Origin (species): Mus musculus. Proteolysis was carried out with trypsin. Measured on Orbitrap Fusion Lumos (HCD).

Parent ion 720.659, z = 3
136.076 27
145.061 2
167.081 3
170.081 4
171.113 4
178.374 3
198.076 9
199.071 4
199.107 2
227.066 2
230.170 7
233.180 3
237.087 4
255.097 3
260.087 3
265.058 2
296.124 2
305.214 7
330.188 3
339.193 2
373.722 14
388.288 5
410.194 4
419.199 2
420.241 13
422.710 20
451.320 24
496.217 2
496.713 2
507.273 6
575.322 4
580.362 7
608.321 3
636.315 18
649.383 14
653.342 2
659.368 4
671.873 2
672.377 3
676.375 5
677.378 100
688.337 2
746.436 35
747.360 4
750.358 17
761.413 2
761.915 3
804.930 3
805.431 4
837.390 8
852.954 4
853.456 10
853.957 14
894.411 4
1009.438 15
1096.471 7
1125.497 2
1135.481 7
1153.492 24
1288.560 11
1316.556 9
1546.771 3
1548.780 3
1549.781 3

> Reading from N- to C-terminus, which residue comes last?
K, lysine.

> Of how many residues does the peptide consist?
Length: 14 residues.

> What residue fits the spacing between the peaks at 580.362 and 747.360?
The separation is 166.998, consistent with serine (S) with phosphorylation at residue mass 166.998.

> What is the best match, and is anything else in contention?
(tmtpro)-DSENSGDSGYPS(ph)EK(tmtpro), probability 99%

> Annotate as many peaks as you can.
y(1) (451.32); y(2) (580.36); y(3) (747.36); y(4)^2+ (422.71); b(1) (420.24); b(2) (507.27); b(3) (636.32); b(4) (750.36); b(5) (837.39); b(6) (894.41); b(7) (1009.44); b(8) (1096.47); b(9) (1153.49); b(10) (1316.56); y(3)-H3PO4 (649.38); y(4)-H3PO4 (746.44); y(4)-H3PO4^2+ (373.72); b(9)-H2O (1135.48); a(3) (608.32); a(9) (1125.50); a(10) (1288.56); internal SG (145.06); internal SGD (260.09); internal PS(ph) (265.06); immonium Y (136.08); cleaved tag (305.21)

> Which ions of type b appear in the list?
b1, b2, b3, b4, b5, b6, b7, b8, b9 and b10.